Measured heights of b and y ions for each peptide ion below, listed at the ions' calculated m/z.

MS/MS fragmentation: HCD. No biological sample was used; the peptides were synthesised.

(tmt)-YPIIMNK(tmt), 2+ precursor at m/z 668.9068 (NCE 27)
376.2757;0.06 <y1>
393.2336;1.00 <b1>
472.7937;0.11 <y6²⁺>
490.3187;0.09 <y2>
603.3704;0.08 <b3>
621.3591;0.16 <y3>
716.4544;0.08 <b4>
734.4432;0.10 <y4>
847.4949;0.06 <b5>
944.5800;0.83 <y6>
961.5378;0.03 <b6>

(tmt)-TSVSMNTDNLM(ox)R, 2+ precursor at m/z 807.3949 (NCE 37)
175.1190;0.72 <y1>
322.1544;0.02 <y2>
331.2179;1.00 <b1>
418.2499;0.63 <b2>
517.3184;0.57 <b3>
549.2814;0.20 <y4>
604.3503;0.54 <b4>
735.3909;0.38 <b5>
849.4338;0.31 <b6>
950.4814;0.11 <b7>
1065.5084;0.71 <b8>
1097.4714;0.03 <y9>
1179.5513;0.31 <b9>
1292.6354;0.09 <b10>

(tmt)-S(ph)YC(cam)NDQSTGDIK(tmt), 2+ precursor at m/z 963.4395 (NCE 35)
376.2757;0.55 <y1>
397.1686;0.17 <b1>
489.3598;1.00 <y2>
604.3867;0.07 <y3>
661.4082;0.18 <y4>
720.2626;0.02 <b3>
762.4559;0.14 <y5>
834.3055;0.03 <b4>
849.4879;0.18 <y6>
949.3324;0.08 <b5>
977.5465;0.19 <y7>
1077.3910;0.01 <b6>
1092.5735;0.06 <y8>
1206.6163;0.06 <y9>
1366.6470;0.06 <y10>
1437.5192;0.04 <b10>
1529.7103;0.04 <y11>

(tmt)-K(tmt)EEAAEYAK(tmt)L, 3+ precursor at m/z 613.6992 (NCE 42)
132.1019;0.02 <y1>
294.2177;0.14 <b1²⁺>
358.7390;0.40 <b2²⁺>
423.2603;1.00 <b3²⁺>
458.7788;0.52 <b4²⁺>
489.3598;0.42 <y2>
494.2974;0.50 <b5²⁺>
558.8187;0.95 <b6²⁺>
560.3969;0.39 <y3>
587.4281;0.10 <b1>
640.3503;0.31 <b7²⁺>
675.8689;0.15 <b8²⁺>
716.4707;0.05 <b2>
723.4603;0.28 <y4>
845.5133;0.11 <b3>
852.5028;0.12 <y5>
916.5504;0.09 <b4>
923.5400;0.11 <y6>
987.5875;0.10 <b5>
994.5771;0.07 <y7>
1116.6301;0.17 <b6>
1123.6196;0.07 <y8>
1252.6622;0.06 <y9>
1279.6935;0.06 <b7>
1350.7306;0.05 <b8>

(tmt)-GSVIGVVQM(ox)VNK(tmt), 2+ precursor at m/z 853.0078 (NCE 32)
287.1917;0.15 <b1>
374.2237;0.36 <b2>
376.2757;0.45 <y1>
473.2921;1.00 <b3>
490.3187;0.53 <y2>
586.3762;0.91 <b4>
589.3871;0.29 <y3>
643.3976;0.60 <b5>
736.4225;0.11 <y4>
742.4661;0.89 <b6>
841.5345;0.62 <b7>
864.4811;0.21 <y5>
963.5494;0.22 <y6>
969.5930;0.36 <b8>
1062.6179;0.05 <y7>
1116.6284;0.08 <b9>
1119.6394;0.27 <y8>
1215.6969;0.06 <b10>
1232.7234;0.14 <y9>
1329.7397;0.06 <b11>
1418.8239;0.02 <y11>

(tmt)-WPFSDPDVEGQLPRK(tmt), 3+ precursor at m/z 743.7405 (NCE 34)
315.2184;0.03 <y3²⁺>
371.7605;0.02 <y4²⁺>
376.2757;0.06 <y1>
416.2495;0.66 <b1>
464.3005;0.29 <y6²⁺>
528.8218;0.02 <y7²⁺>
578.3560;0.40 <y8²⁺>
629.4296;0.04 <y3>
660.3707;0.03 <b3>
684.3959;1.00 <y10²⁺>
741.9093;0.03 <y11²⁺>
747.4027;0.02 <b4>
785.4254;0.05 <y12²⁺>
858.9595;0.03 <y13²⁺>
862.4297;0.21 <b5>
907.4859;0.43 <y14²⁺>
927.5937;0.03 <y6>
1056.6364;0.02 <y7>
1074.5094;0.06 <b7>
1155.7047;0.01 <y8>
1302.6204;0.01 <b9>
1367.7844;0.03 <y10>

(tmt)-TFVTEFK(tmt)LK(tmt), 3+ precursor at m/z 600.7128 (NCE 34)
331.2179;0.44 <b1>
376.2757;1.00 <y1>
423.8125;0.13 <y3²⁺>
478.2863;0.19 <b2>
489.3598;0.28 <y2>
497.3467;0.72 <y4²⁺>
561.8680;0.14 <y5²⁺>
577.3547;0.34 <b3>
612.3918;0.55 <y6²⁺>
656.3893;0.46 <b7²⁺>
661.9260;0.26 <y7²⁺>
712.9313;0.30 <b8²⁺>
735.4603;0.48 <y8²⁺>
807.4450;0.22 <b5>

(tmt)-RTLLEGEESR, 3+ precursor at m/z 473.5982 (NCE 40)
175.1190;0.37 <y1>
193.6393;0.13 <b1²⁺>
244.1631;0.11 <b2²⁺>
262.1510;1.00 <y2>
300.7052;0.11 <b3²⁺>
357.2472;0.12 <b4²⁺>
386.2713;0.05 <b1>
391.1936;0.27 <y3>
421.7685;0.21 <b5²⁺>
450.2792;0.25 <b6²⁺>
487.3190;0.03 <b2>
514.8005;0.45 <b7²⁺>
520.2361;0.08 <y4>
577.2576;0.65 <y5>
579.3218;0.28 <b8²⁺>
600.4031;0.05 <b3>
622.8378;0.09 <b9²⁺>
706.3002;0.42 <y6>
713.4871;0.02 <b4>
819.3843;0.12 <y7>
842.5297;0.03 <b5>
899.5512;0.03 <b6>
932.4683;0.06 <y8>
1028.5938;0.06 <b7>
1033.5160;0.06 <y9>

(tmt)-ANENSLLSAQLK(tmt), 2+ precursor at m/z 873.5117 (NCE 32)
301.2073;0.46 <b1>
376.2757;1.00 <y1>
415.2502;0.24 <b2>
489.3598;0.37 <y2>
544.2928;0.33 <b3>
617.4184;0.31 <y3>
658.3358;0.24 <b4>
688.4555;0.28 <y4>
745.3678;0.32 <b5>
775.4875;0.56 <y5>
858.4518;0.40 <b6>
888.5716;0.25 <y6>
971.5359;0.30 <b7>
1001.6556;0.11 <y7>
1058.5680;0.16 <b8>
1088.6876;0.15 <y8>
1129.6051;0.08 <b9>
1202.7306;0.10 <y9>
1257.6637;0.14 <b10>
1370.7477;0.08 <b11>
1445.8162;0.04 <y11>

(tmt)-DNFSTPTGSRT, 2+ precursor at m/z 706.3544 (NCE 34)
276.1666;0.06 <y2>
345.1971;0.91 <b1>
363.1987;0.07 <y3>
420.2201;0.14 <y4>
459.2401;0.43 <b2>
606.3085;0.36 <b3>
618.3206;0.49 <y6>
646.8253;0.69 <b10²⁺>
693.3405;0.56 <b4>
719.3682;0.16 <y7>
794.3882;1.00 <b5>
806.4003;0.26 <y8>
953.4687;0.20 <y9>
992.4886;0.16 <b7>
1049.5101;0.11 <b8>
1067.5116;0.63 <y10>
1136.5421;0.09 <b9>

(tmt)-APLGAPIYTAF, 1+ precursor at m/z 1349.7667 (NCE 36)
166.0863;0.02 <y1>
237.1234;0.08 <y2>
301.2073;0.97 <b1>
398.2601;0.19 <b2>
501.2344;0.01 <y4>
511.3441;0.30 <b3>
568.3656;1.00 <b4>
639.4027;0.67 <b5>
711.3712;0.03 <y6>
736.4555;0.11 <b6>
849.5396;0.12 <b7>
1012.6029;0.05 <b8>
1113.6505;0.02 <b9>

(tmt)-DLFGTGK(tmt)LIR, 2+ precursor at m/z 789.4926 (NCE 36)
175.1190;0.52 <y1>
288.2030;0.06 <y2>
345.1971;0.84 <b1>
401.2871;0.07 <y3>
458.2812;0.39 <b2>
458.8107;0.02 <y6²⁺>
487.3214;0.05 <y7²⁺>
560.8557;0.07 <y8²⁺>
589.3527;0.11 <b7²⁺>
605.3496;0.24 <b3>
617.3976;1.00 <y9²⁺>
645.8947;0.19 <b8²⁺>
662.3711;0.08 <b4>
702.4368;0.27 <b9²⁺>
763.4188;0.07 <b5>
815.5665;0.10 <y5>
820.4402;0.04 <b6>
916.6141;0.08 <y6>
973.6356;0.40 <y7>
1120.7040;0.44 <y8>
1177.6981;0.11 <b7>
1233.7881;0.55 <y9>
1290.7822;0.11 <b8>
1403.8662;0.30 <b9>